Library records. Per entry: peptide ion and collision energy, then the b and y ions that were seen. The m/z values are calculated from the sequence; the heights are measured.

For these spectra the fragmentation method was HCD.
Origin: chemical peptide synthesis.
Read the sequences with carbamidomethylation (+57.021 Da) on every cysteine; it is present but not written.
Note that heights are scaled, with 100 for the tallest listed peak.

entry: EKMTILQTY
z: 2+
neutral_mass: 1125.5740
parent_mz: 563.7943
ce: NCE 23
MZ: [182.081,258.145,283.129,389.185,411.187,422.733,473.257,490.233,524.271,603.317,637.356,716.401,738.403,844.460,869.444,945.507,997.539]
intensity: [63,3,100,6,30,6,12,10,28,28,7,23,3,49,6,32,2]
label: ["y1+","b2+","y2+","b3+","y3+","b7++","b8++","b4+","y4+","b5+","y5+","b6+","y6+","b7+","y7+","b8+","y8+"]

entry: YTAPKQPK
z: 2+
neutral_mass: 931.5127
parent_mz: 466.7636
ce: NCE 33
MZ: [147.113,244.166,265.118,299.190,334.708,372.224,385.232,500.319,561.303,597.372,668.409,689.362,769.457]
intensity: [27,33,22,52,37,11,19,14,7,100,71,9,37]
label: ["y1+","y2+","b2+","y5++","y6++","y3+","y7++","y4+","b5+","y5+","y6+","b6+","y7+"]

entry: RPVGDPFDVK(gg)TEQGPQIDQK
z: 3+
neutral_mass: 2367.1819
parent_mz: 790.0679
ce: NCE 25
MZ: [147.113,254.161,275.171,353.230,390.198,442.717,457.241,492.251,503.282,525.278,572.286,613.320,622.331,663.844,693.355,728.394,742.889,769.399,785.415,792.394,800.402,820.905,884.426,913.474,922.463,933.461,983.495,990.003,1042.516,1047.516,1106.548,1111.545,1143.564,1225.632,1326.680,1385.702]
intensity: [19,6,56,7,55,16,9,7,17,71,10,62,3,25,39,63,35,25,100,58,11,31,77,37,38,30,89,48,40,91,10,24,83,12,5,11]
label: ["y1+","b2+","y2+","b3+","y3+","b8++","y8++","b9++","y4+","b5+","y10++","b10++","b6+","b11++","y11++","y6+","y12++","b7+","y7+","b13++","y13++","b14++","b8+","y8+","y15++","b16++","b9+","b17++","y9+","b18++","y19++","b19++","y10+","b10+","b11+","y11+"]

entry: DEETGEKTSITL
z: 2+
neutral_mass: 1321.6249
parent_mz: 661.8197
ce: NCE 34
MZ: [132.102,233.150,245.077,374.119,475.167,532.189,534.313,596.272,604.306,661.231,662.408,789.326,791.451,848.472,890.374,949.520,977.406,1078.563,1090.490]
intensity: [31,100,79,23,7,4,1,1,7,7,10,3,3,12,10,11,15,4,7]
label: ["y1+","y2+","b2+","b3+","b4+","b5+","y5+","b11++","y11++","b6+","y6+","b7+","y7+","y8+","b8+","y9+","b9+","y10+","b10+"]

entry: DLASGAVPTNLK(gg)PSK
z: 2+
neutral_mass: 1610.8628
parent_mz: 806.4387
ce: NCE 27
MZ: [229.118,300.155,331.198,387.187,444.209,499.785,515.246,549.319,573.336,614.314,656.865,686.420,692.383,800.462,901.510,998.563,1097.631,1168.668,1225.690,1281.680,1312.722,1383.759]
intensity: [9,7,14,4,3,6,25,2,5,15,2,2,2,2,2,100,14,4,9,3,7,2]
label: ["b2+","b3+","y3+","b4+","b5+","y8++","b6+","y9++","y4+","b7+","y12++","y5+","y13++","y6+","y7+","y8+","y9+","y10+","y11+","b12+","y12+","y13+"]

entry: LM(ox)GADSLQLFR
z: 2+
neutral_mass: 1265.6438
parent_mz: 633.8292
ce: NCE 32
MZ: [175.119,261.127,318.148,322.187,389.185,435.271,504.212,563.330,577.287,676.414,763.446,832.387,878.473,949.510,1006.532,1153.567]
intensity: [9,18,11,11,3,11,2,14,7,8,23,1,28,10,100,3]
label: ["y1+","b2+","b3+","y2+","b4+","y3+","b5+","y4+","y10++","y5+","y6+","b8+","y7+","y8+","y9+","y10+"]

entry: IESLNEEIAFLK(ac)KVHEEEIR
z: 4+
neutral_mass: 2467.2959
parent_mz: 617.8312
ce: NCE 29
MZ: [175.119,243.134,288.203,330.166,514.288,546.288,605.333,661.875,675.331,676.025,713.720,735.409,742.730,770.928,785.745,812.390,827.470,891.991,911.458,956.512,1013.534]
intensity: [18,72,33,9,7,5,31,16,9,57,9,50,94,100,8,26,53,49,10,36,64]
label: ["y1+","b2+","y2+","b3+","y12+++","y4+","y9++","y10++","y5+","y16+++","y17+++","y11++","y18+++","y12++","y19+++","y6+","y13++","y14++","y7+","y15++","y16++"]